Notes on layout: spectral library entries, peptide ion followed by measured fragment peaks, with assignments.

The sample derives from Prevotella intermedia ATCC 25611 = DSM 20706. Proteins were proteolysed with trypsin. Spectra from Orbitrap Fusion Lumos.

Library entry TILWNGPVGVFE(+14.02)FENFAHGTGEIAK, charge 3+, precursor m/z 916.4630
110.071	24	H immonium
120.080	43	F immonium
129.102	52	y1-H2O
130.086	8	y1-NH3
136.076	36	?
141.102	18	?
147.113	19	y1
159.091	32	W immonium
169.133	14	?
175.087	8	?
175.119	26	?
187.144	100	a2
197.129	15	b2-H2O
215.139	93	b2
218.150	22	y2
244.165	12	?
249.160	17	?
252.098	8	?
254.149	8	internal GPV
272.173	35	?
284.103	9	?
300.171	20	internal LW
301.130	10	internal WN
311.171	10	internal GPVG
328.223	24	b3
343.234	12	?
353.219	8	internal PVGV
369.224	20	?
382.247	9	?
408.188	9	?
675.369	21	y7
710.848	12	y13^2
774.888	8	?
806.391	9	?
807.381	11	?
812.424	32	y8
878.415	8	?
883.466	17	y9
934.449	18	?
953.450	11	?
966.488	9	?
967.489	13	?
1031.532	12	?
1032.011	10	y19^2
1060.530	13	y20^2
1061.532	15	?
1065.560	14	?
1067.564	16	?
1082.543	8	?
1110.041	11	?
1117.553	11	y21^2
1144.566	11	y11
1145.575	15	y11+i
1174.589	8	?
1193.606	8	?
1232.606	9	?
1273.620	13	y12
1274.623	14	y12+i
1314.616	9	?
1420.694	24	y13
1563.744	13	y14
1564.742	14	y14+i
1710.819	33	y15
1866.903	13	y17
How sure: 0.90